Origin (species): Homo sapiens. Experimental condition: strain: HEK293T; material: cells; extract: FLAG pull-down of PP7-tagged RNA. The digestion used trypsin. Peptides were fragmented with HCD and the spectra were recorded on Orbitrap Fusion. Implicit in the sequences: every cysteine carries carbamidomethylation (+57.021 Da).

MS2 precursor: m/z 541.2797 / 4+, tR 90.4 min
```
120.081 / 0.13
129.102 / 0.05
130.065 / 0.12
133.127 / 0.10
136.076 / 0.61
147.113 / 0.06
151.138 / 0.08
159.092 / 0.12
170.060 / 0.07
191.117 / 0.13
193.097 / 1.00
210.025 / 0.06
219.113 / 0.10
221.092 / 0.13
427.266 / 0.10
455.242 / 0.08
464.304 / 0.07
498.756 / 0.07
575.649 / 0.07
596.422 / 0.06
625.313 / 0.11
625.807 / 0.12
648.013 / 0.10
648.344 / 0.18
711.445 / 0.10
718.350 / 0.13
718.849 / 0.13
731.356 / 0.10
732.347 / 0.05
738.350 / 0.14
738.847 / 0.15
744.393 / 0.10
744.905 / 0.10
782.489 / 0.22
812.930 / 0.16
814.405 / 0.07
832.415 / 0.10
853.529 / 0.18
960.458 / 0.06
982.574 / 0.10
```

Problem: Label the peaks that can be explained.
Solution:
- 151.138: y(1)
- 464.304: y(4)
- 596.422: y(5)
- 711.445: y(6)
- 782.489: y(7)
- 853.529: y(8)
- 427.266: y(8)^2
- 982.574: y(9)
- 744.393: y(13)^2
- 812.930: y(14)^2
- 648.013: y(17)^3
- 221.092: b(2)
- 133.127: y(1)-H2O
- 193.097: a(2)
- 191.117: AF-CO internal
- 219.113: AF internal
- 455.242: AFVH internal
- 120.081: immonium F
- 136.076: immonium Y
- 648.344: y(17)^3 M+1

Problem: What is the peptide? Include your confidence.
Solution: GYAFVHFETQEAADK[Label:2H(4)]AIEK[Label:2H(4)]
Match probability: 0.99

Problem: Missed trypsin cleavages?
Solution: Missed cleavages: none.